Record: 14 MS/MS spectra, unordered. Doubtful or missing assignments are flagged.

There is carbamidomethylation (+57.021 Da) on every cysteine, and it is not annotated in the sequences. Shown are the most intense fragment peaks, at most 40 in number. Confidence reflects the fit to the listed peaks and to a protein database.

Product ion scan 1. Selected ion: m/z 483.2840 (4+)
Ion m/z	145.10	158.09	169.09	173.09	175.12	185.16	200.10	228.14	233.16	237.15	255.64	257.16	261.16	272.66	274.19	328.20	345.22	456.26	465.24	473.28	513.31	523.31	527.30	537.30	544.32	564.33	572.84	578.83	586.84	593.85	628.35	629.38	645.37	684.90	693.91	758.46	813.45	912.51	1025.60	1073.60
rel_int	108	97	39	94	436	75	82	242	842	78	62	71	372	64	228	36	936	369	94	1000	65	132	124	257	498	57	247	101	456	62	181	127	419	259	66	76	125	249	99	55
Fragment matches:
- y1 +R, 175.12
- y2 +V, 274.19
- y3 +A, 345.22
- y4 +Q, 473.28
- y4^2+, 237.15
- y5 +A, 544.32
- y5^2+, 272.66
- y6 +T, 645.37
- y7 +I, 758.46
- b2 +FL, 261.16
- b10, 1073.60
- b10^2+, 537.30
- b11^2+ +V, 586.84
- b13^2+ +IT, 693.91
- y1-17, 158.09
- y2-17, 257.16
- y3-17, 328.20
- y4-17, 456.26
- y5-17, 527.30
- y6-17, 628.35
- b13-18^2+, 684.90
- a2, 233.16
- internal TA-28, 145.10
- internal TA, 173.09
- internal AQ, 200.10
Assignment: FLGDKKSPTVVITAQAVR, 99%

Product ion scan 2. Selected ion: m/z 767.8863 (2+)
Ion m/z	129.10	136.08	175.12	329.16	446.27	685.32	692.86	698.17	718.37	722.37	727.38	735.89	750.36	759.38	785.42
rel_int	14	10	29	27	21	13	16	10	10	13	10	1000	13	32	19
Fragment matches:
- y1 +R, 175.12
- y4 +VTA, 446.27
- b3 +GRD, 329.16
- prec-64^2+, 735.89
- prec-17^2+, 759.38
Assignment: GRDQGSVIM(ox)EVTAR, 60% / another sequence or form, 40%

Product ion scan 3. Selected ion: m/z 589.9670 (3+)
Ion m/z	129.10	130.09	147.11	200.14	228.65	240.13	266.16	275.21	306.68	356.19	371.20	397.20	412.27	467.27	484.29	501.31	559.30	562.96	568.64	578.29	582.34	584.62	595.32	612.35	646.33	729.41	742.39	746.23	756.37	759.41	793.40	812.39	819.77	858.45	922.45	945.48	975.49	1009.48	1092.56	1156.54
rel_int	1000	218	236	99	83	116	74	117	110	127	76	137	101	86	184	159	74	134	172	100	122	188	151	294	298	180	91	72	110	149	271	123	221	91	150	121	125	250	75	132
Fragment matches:
- y1 +K, 147.11
- y2 +K, 275.21
- y3 +H, 412.27
- y4 +M(ox), 559.30
- y5 +S, 646.33
- y6 +F, 793.40
- y6^2+, 397.20
- y7 +E, 922.45
- y8 +S, 1009.48
- y9 +F, 1156.54
- y12^2+ +NIQ, 756.37
- b3 +KQN, 371.20
- b4 +I, 484.29
- b5 +Q, 612.35
- b5^2+, 306.68
- b6 +F, 759.41
- b8 +SE, 975.49
- y5-64, 582.34
- y6-64, 729.41
- y7-64, 858.45
- y8-64, 945.48
- b2-17, 240.13
- b4-17, 467.27
- b5-17, 595.32
- b6-17, 742.39
- prec-64^3+, 568.64
- internal HK, 266.16
- internal QNI, 356.19
Assignment: KQNIQFSEFSM(ox)HKK, 99%

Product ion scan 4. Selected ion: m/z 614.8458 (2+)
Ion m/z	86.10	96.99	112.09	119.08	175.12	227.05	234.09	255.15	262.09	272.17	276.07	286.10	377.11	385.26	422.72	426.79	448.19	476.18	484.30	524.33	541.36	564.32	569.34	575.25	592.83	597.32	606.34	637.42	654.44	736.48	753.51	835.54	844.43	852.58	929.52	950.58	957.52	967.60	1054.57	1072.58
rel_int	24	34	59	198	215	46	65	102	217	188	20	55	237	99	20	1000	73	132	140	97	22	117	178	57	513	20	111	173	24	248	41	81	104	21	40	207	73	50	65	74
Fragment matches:
- y1 +R, 175.12
- y2 +P, 272.17
- y3 +I, 385.26
- y4 +R, 541.36
- y5 +I, 654.44
- y6 +V, 753.51
- y7 +V, 852.58
- y7^2+, 426.79
- y8 +D, 967.60
- y8^2+, 484.30
- y9^2+ +C, 564.32
- b2 +TC, 262.09
- b3 +D, 377.11
- b4 +V, 476.18
- b5 +V, 575.25
- b7 +IR, 844.43
- b7^2+, 422.72
- b8 +I, 957.52
- b9 +P, 1054.57
- y2-17, 255.15
- y4-17, 524.33
- y5-17, 637.42
- y6-17, 736.48
- y7-17, 835.54
- y8-17, 950.58
- a2, 234.09
- a4, 448.19
- a8, 929.52
- prec-17^2+, 606.34
- internal CD, 276.07
- imm L/I, 86.10
- imm R-17, 112.09
Assignment: TCDVVIRIPR, 99%

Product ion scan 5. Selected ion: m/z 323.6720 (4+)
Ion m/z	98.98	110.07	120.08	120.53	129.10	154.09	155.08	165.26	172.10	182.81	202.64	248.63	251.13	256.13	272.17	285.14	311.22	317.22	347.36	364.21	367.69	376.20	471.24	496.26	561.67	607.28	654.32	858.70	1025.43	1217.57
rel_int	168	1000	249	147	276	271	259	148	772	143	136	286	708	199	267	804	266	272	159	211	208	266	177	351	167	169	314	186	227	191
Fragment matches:
- y4, 496.26
- y4^2+, 248.63
- y6 +GT, 654.32
- y7^2+ +P, 376.20
- y7^3+, 251.13
- b2 +HF, 285.14
- internal PG, 155.08
- internal PGT, 256.13
- imm H, 110.07
- imm F, 120.08
Assignment: HFGKAPGTPHSR, 90%

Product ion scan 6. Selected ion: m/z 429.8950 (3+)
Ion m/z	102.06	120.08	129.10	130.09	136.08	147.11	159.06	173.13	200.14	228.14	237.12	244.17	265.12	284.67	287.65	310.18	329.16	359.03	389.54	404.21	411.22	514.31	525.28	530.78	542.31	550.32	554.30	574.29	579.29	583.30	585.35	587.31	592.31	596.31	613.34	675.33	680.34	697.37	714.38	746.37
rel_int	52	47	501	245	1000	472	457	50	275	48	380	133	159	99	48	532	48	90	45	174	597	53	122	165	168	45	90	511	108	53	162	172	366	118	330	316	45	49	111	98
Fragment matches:
- y1 +K, 147.11
- y2 +Y, 310.18
- y3 +T, 411.22
- y4 +Y, 574.29
- y4^2+, 287.65
- y5 +T, 675.33
- y6 +A, 746.37
- y9^2+ +RGT, 530.78
- y10^2+ +I, 587.31
- b2 +NI, 228.14
- b5 +RGT, 542.31
- b6 +A, 613.34
- b7 +T, 714.38
- y1-18, 129.10
- y1-17, 130.09
- y5-18^2+, 329.16
- b5-17, 525.28
- b6-17, 596.31
- b7-17, 697.37
- a2, 200.14
- a5, 514.31
- a6, 585.35
- internal TY-28, 237.12
- internal TY, 265.12
- imm Y, 136.08
Assignment: NIRGTATYTYK, 99%

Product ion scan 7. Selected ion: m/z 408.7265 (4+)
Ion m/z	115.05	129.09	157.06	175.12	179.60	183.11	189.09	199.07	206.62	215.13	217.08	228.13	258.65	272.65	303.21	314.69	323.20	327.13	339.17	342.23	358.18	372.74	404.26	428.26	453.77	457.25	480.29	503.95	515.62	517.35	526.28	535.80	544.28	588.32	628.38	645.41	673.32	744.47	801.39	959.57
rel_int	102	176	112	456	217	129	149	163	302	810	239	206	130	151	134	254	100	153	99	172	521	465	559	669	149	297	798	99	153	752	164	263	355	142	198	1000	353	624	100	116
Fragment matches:
- y1 +R, 175.12
- y2 +K, 303.21
- y3 +T, 404.26
- y4 +L, 517.35
- y5 +Q, 645.41
- y5^2+, 323.20
- y6 +V, 744.47
- y6^2+, 372.74
- y8 +SQ, 959.57
- y8^2+, 480.29
- y10^2+ +SE, 588.32
- y13^3+ +NRV, 515.62
- b3 +SNR, 358.18
- b3^2+, 179.60
- b4 +V, 457.25
- b5 +S, 544.28
- b5^2+, 272.65
- b6 +E, 673.32
- y5-17, 628.38
- y5-17^2+, 314.69
- y7-17^2+, 428.26
- y9-18^2+, 535.80
- b5-18, 526.28
- internal SE-28, 189.09
- internal SE-18, 199.07
- internal SE, 217.08
- internal QV, 228.13
Assignment: SNRVSESQVQLTKR, 99%

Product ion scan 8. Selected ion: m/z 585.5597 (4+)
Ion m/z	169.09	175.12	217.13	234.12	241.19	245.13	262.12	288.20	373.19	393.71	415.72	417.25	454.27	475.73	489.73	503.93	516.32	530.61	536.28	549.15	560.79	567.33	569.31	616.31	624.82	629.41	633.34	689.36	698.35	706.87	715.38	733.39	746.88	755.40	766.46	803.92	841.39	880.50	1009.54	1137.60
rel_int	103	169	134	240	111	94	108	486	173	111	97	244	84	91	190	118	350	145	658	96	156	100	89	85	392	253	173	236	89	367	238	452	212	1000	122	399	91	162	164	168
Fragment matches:
- y1 +R, 175.12
- y2 +I, 288.20
- y3 +E, 417.25
- y4 +V, 516.32
- y6 +HL, 766.46
- y7 +N, 880.50
- y8 +E, 1009.54
- y9 +Q, 1137.60
- y9^2+, 569.31
- y10^2+ +Q, 633.34
- y11^2+ +F, 706.87
- y12^2+ +P, 755.40
- y12^3+, 503.93
- y13^2+ +P, 803.92
- y13^3+, 536.28
- b2 +NF, 262.12
- b6, 733.39
- b7^2+ +P, 415.72
- y9-17^2+, 560.79
- y10-17^2+, 624.82
- y11-17^2+, 698.35
- y12-17^2+, 746.88
- b3-17, 373.19
- b6-18, 715.38
- a2, 234.12
- internal PF-28, 217.13
- internal PF, 245.13
Assignment: NFKIETPPFQQENHLVEIR, 99%

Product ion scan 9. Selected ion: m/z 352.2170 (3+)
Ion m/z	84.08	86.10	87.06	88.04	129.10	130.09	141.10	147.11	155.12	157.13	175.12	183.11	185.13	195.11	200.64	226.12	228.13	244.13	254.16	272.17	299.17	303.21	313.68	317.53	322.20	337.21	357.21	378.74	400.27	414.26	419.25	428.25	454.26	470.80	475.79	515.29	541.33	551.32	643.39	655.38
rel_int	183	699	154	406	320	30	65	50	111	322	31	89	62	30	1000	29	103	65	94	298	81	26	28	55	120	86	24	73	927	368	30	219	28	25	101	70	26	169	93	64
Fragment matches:
- y1 +K, 147.11
- y2 +R, 303.21
- y3 +P, 400.27
- y3^2+, 200.64
- y4 +D, 515.29
- y5 +K, 643.39
- y5^2+, 322.20
- y6^2+ +I, 378.74
- y7^2+ +A, 414.26
- y8^2+ +I, 470.80
- b2 +NI, 228.13
- b3 +A, 299.17
- b6 +IKD, 655.38
- y1-18, 129.10
- y1-17, 130.09
- y5-17^2+, 313.68
- internal IA-28, 157.13
- internal IA, 185.13
- internal KD, 244.13
- internal PR, 254.16
- internal IKD, 357.21
- internal AIKD, 428.25
- imm K-17, 84.08
- imm L/I, 86.10
- imm D, 88.04
Assignment: NIAIKDPRK, 99%

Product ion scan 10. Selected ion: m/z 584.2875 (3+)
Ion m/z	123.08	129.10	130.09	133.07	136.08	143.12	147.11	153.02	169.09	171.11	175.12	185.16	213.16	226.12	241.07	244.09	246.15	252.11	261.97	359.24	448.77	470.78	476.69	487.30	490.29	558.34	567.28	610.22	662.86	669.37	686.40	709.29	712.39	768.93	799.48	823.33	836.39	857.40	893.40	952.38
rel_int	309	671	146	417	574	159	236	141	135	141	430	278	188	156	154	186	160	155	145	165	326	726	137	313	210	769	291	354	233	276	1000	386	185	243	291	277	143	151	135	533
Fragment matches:
- y1 +R, 175.12
- y2 +A, 246.15
- y3 +I, 359.24
- y4 +Q, 487.30
- y5 +A, 558.34
- y6 +Q, 686.40
- y7 +L, 799.48
- b2 +NH, 252.11
- b5 +QDD, 610.22
- b6 +V, 709.29
- b7 +N, 823.33
- b8 +E, 952.38
- b8^2+, 476.69
- y6-17, 669.37
- internal QD, 244.09
Assignment: NHQDDVNELQAQIAR, 99%

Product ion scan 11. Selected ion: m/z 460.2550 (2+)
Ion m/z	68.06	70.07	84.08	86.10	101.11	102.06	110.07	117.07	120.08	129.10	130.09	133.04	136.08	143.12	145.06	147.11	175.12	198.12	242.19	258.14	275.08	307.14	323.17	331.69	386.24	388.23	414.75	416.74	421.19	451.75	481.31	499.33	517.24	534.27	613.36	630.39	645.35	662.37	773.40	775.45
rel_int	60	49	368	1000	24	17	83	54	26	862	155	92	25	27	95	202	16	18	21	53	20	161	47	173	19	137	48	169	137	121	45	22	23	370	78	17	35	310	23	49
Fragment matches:
- y1 +K, 147.11
- y2 +C, 307.14
- y3 +N, 421.19
- y4 +L, 534.27
- y5 +K, 662.37
- y5^2+, 331.69
- y6 +I, 775.45
- y6^2+, 388.23
- y7^2+ +G, 416.74
- b2 +SG, 145.06
- b3 +I, 258.14
- b4 +K, 386.24
- b5 +L, 499.33
- b6 +N, 613.36
- b7 +C, 773.40
- y1-18, 129.10
- y4-17, 517.24
- y5-17^2+, 323.17
- b5-18, 481.31
- a2, 117.07
- prec-17^2+, 451.75
- internal IK, 242.19
- internal NC, 275.08
- imm L/I, 86.10
- imm K, 101.11
- imm C(cam), 133.04
Assignment: SGIKLNCK, 99%

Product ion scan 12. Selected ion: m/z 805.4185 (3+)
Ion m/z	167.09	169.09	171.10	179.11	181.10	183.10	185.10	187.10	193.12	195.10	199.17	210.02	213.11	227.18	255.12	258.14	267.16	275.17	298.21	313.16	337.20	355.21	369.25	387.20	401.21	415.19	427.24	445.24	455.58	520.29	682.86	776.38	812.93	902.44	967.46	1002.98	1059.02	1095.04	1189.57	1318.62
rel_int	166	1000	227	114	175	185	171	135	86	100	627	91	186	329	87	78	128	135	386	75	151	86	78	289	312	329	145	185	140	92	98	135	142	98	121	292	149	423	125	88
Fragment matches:
- y2 +QK, 275.17
- y7, 776.38
- y8^2+ +L, 445.24
- y11 +GEN, 1189.57
- y12 +E, 1318.62
- y16^2+, 902.44
- y19^2+ +LAE, 1059.02
- b2 +II, 227.18
- b3 +A, 298.21
- y2-17, 258.14
- y3-17^2+, 179.11
- internal IALA, 369.25
Assignment: IIALAEVEEKEGENLDESAVQK, 90%

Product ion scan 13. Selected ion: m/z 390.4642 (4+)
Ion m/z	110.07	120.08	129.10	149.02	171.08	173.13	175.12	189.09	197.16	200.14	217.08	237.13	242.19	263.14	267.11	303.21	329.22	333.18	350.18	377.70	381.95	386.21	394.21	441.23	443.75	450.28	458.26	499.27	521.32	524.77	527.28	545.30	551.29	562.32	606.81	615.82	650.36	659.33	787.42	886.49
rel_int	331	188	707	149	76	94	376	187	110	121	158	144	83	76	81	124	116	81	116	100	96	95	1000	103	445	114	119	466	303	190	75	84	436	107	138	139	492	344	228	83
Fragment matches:
- y1 +R, 175.12
- y2 +K, 303.21
- y3 +F, 450.28
- y4 +A, 521.32
- y5 +E, 650.36
- y6 +H, 787.42
- y6^2+, 394.21
- y6^3+, 263.14
- y7 +V, 886.49
- y7^2+, 443.75
- y9^2+ +SQ, 551.29
- y10^2+ +E, 615.82
- y11^2+ +S, 659.33
- b2 +KL, 242.19
- b3 +S, 329.22
- b4 +E, 458.26
- b5 +S, 545.30
- y8-17^2+, 499.27
- y10-18^2+, 606.81
- b4-17, 441.23
- b5-18, 527.28
- prec-17^4+, 386.21
- internal SE-28, 189.09
- internal SE, 217.08
- internal VH, 237.13
- internal HE, 267.11
- imm H, 110.07
- imm F, 120.08
Assignment: KLSESQVHEAFKR, 99%

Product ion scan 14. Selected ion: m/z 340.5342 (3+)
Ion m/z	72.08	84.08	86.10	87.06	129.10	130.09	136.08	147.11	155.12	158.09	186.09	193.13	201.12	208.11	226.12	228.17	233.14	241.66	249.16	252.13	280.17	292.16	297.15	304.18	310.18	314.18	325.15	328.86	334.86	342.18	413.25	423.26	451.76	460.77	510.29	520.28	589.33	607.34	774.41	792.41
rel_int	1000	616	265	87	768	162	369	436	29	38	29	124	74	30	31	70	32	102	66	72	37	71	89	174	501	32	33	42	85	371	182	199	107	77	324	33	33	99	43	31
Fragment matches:
- y1 +K, 147.11
- y2 +Y, 310.18
- y3 +L, 423.26
- y4 +S, 510.29
- y5 +P, 607.34
- y5^2+, 304.18
- y8^2+ +KNA, 460.77
- b2 +VK, 228.17
- b4 +NA, 413.25
- y1-18, 129.10
- y1-17, 130.09
- y2-18, 292.16
- y5-18, 589.33
- y7-18, 774.41
- y8-18^2+, 451.76
- internal NA-28, 158.09
- internal NA, 186.09
- internal SL, 201.12
- internal KNA, 314.18
- imm V, 72.08
- imm K-17, 84.08
- imm L/I, 86.10
- imm N, 87.06
- imm Y, 136.08
Assignment: VKNAPSLYK, 99%

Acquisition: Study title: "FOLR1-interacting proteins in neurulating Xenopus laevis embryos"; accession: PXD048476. Biological source: Xenopus laevis. Proteins were cut into peptides with trypsin. Spectra from Q Exactive.